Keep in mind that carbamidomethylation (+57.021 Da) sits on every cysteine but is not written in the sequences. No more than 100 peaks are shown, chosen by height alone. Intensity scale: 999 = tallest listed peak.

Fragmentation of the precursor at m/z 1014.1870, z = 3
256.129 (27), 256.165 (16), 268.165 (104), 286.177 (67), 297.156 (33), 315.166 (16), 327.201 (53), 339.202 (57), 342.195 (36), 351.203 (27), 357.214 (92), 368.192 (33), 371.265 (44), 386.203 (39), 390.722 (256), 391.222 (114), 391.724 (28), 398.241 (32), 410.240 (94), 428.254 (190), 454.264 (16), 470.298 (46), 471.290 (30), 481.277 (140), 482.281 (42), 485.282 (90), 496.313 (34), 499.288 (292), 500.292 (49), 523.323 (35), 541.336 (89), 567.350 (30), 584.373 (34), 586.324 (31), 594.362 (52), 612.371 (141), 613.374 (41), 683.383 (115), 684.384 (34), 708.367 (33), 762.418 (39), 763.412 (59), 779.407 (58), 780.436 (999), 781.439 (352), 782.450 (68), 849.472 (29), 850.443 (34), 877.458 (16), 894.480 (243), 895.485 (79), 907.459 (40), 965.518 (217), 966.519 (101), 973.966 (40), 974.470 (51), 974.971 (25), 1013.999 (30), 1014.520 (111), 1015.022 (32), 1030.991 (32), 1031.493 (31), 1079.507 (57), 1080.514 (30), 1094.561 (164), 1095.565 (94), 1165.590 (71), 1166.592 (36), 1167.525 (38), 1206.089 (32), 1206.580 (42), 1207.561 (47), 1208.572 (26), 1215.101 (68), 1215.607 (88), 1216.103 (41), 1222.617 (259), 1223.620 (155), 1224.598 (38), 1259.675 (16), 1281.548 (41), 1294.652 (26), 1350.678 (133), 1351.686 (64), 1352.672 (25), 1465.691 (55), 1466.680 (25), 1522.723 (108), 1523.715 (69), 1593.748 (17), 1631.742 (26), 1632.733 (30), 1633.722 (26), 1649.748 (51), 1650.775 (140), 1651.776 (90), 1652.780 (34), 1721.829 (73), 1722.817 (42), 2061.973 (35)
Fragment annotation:
428.254  y4
485.282  y5 +G
586.324  y6 +T
683.383  y7 +P
342.195  y7(2+)
780.436  y8 +P
390.722  y8(2+)
894.480  y9 +N
965.518  y10 +A
1094.561  y11 +E
1165.590  y12 +A
1222.617  y13 +G
1350.678  y15 +GA
1465.691  y16 +D
1522.723  y17 +G
1593.748  y18 +A
1650.775  y19 +G
1721.829  y20 +A
973.966  y23(2+) +PGA
1030.991  y25(2+) +GG
1215.101  y29(2+)
286.177  b3 +ITA
470.298  b5 +IA
541.336  b6 +A
612.371  b7 +A
762.418  y8-H2O
763.412  y8-NH3
877.458  y9-NH3
1206.089  y29-H2O(2+)
268.165  b3-H2O
523.323  b6-H2O
594.362  b7-H2O
849.472  b10-H2O
584.373  a7
256.129  PAS internal
256.165  AIA internal
297.156  PGAA internal
315.166  SIGG internal
327.201  AIAA internal
357.214  TAIA internal
391.222  y8(2+) isotope
391.724  y8(2+) 2nd isotope
613.374  b7 isotope
684.384  y7 isotope
781.439  y8 isotope
895.485  y9 isotope
966.519  y10 isotope
974.470  y23(2+) isotope
974.971  y23(2+) 2nd isotope
1031.493  y25(2+) isotope
1095.565  y11 isotope
1166.592  y12 isotope
1215.607  y29(2+) isotope
1216.103  y29(2+) 2nd isotope
1223.620  y13 isotope
1351.686  y15 isotope
1523.715  y17 isotope
1651.776  y19 isotope
1652.780  y19 2nd isotope
Putative peptide: ITAIAAAPASIGGPGAAGAGDGAGAEANPPTGPGVR (firm)
Modifications: none
Chemical formula: C129H210N40O45
Mass error: +0.6 ppm
Backbone bonds with an ion: 22 of 35
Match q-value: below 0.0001
Taxon: Frankia alni

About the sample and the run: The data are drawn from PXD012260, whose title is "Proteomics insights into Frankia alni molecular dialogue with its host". Taxonomy: Frankia alni ACN14a. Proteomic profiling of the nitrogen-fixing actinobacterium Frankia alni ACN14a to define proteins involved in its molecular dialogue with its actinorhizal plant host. Sample details: strain: ACN14a. Protease: trypsin. Mass spectrometer used: Q Exactive.